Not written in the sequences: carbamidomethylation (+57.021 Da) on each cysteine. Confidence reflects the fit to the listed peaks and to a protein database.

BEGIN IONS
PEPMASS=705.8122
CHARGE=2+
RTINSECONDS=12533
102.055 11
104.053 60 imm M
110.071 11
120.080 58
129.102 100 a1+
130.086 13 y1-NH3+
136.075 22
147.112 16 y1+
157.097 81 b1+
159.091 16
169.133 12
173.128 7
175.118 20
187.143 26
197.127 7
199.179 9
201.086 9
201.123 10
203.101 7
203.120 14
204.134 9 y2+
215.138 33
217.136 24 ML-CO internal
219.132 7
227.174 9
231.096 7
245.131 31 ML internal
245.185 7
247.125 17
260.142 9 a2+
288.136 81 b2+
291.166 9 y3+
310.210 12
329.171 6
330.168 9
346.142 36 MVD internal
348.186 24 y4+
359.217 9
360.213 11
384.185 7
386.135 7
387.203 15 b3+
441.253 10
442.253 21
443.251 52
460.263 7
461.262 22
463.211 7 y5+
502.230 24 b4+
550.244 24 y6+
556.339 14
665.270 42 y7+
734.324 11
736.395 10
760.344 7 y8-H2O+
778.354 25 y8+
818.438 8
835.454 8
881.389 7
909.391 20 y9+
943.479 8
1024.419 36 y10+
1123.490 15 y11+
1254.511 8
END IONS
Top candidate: (+43.01)-IMVDMLDSDGSGK
Confidence: 99%
PTMs: carbamylation on the N-terminus; Precursor mass error: -4.8 ppm; Neutral mass: 1409.610 Da; Residues whose order the peaks leave open: none

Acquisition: Sample organism: Homo sapiens. Experimental condition: material: glioblastoma cell line cells. Fragmentation was done with HCD.